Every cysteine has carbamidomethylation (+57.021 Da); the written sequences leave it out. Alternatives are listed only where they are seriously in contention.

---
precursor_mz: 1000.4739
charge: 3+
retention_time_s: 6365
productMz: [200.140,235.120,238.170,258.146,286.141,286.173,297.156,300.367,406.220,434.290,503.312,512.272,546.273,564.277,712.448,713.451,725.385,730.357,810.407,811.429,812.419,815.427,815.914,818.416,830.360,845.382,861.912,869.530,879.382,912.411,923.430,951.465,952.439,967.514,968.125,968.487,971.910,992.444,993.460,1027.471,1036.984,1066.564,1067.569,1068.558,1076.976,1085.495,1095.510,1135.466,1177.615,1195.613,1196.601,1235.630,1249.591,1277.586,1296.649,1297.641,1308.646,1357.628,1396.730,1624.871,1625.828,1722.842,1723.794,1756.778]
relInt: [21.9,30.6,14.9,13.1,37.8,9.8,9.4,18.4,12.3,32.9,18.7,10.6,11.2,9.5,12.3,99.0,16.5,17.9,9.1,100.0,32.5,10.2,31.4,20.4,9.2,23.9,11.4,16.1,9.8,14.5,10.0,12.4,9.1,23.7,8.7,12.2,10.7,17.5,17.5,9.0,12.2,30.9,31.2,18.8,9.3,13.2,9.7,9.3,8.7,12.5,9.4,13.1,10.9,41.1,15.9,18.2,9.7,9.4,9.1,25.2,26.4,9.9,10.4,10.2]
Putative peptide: GDIFDGTSFSHLPPSSSDGQGVPLS[Phospho]PVSK[Label:2H(4)]
Conf.: probable, 90%
Matched intensity: 42%
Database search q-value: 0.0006
Taxon: Homo sapiens
Precursor neutral mass: 2998.400 Da
Order taken from the database: G1-I3, F4-L12, P13-Q20, G21-V22, P23-S25, P26-V27, S28-K29
Peak assignments: 811.43 y7, 713.45 y7-H3PO4, 1277.59 b12, 286.14 b3, 434.29 y4, 1624.87 y17-H3PO4, 967.51 y9, 503.31 y5-H3PO4, 869.53 y9-H3PO4, 238.17 y2, 258.15 a3, 406.22 y7++, 861.91 y17++, 1249.59 y12-H2O, 1722.84 y17, 1095.51 y21-NH3++, 1308.65 y26-H3PO4++, 1357.63 y26++, 1177.62 y24-H3PO4++

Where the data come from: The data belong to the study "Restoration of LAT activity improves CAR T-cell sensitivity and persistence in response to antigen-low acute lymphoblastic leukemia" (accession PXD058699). Organism(s): Homo sapiens. Recorded for this sample: strain: Jurkat (CD22BBz CAR clone) co-incubated with NALM6; material: cells; time: 15 min co-incubation; extract: phosphopeptides (TiO2 and Fe-NTA enrichment); fraction: high pH fraction 11. Protein cleavage by trypsin. The peptide ions were fragmented by HCD; the mass spectrometer was Q Exactive HF-X.